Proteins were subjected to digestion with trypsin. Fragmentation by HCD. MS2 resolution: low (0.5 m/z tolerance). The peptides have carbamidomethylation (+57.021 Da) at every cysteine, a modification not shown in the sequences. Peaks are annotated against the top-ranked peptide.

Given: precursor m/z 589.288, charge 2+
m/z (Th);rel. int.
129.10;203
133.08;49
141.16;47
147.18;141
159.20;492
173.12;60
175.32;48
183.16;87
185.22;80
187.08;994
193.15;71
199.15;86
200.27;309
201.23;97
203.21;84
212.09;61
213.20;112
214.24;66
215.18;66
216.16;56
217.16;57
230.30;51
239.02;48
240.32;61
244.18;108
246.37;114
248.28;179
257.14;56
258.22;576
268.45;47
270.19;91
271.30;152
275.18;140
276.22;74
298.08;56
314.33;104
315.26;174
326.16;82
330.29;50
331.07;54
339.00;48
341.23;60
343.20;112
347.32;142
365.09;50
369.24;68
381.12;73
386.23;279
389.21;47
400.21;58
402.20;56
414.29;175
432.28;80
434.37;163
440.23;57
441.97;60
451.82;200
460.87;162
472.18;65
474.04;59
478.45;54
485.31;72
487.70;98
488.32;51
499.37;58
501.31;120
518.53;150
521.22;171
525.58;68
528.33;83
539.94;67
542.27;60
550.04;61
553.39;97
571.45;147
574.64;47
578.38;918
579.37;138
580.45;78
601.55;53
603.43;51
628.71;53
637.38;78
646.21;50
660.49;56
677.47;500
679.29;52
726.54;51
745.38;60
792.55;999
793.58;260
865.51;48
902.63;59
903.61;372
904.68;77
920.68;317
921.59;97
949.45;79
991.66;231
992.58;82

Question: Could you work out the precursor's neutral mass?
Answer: The expression (m/z − 1.00728) × 2 evaluates to 1176.561 Da.

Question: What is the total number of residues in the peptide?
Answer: Length: 12 residues.

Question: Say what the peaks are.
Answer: y1+ (147.18), y2+ (248.28), y3+ (347.32), y4+ (434.37), y6+ (578.38), y7+ (677.47), y8+ (792.55), y9+ (920.68), y9++ (460.87), y10+ (991.66), b2+ (187.08), b3+ (258.22), b4+ (386.23), b5+ (501.31), y1-H2O+ (129.10), y7-NH3+ (660.49), b4-NH3+ (369.24), a2+ (159.20), y6+ isotope (579.37), y8+ isotope (793.58), y9+ isotope (921.59), y10+ isotope (992.58)

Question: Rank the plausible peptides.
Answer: DAAQDVGSSVTK
Assignment confidence: secure, 99%

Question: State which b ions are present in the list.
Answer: b2, b3, b4 and b5.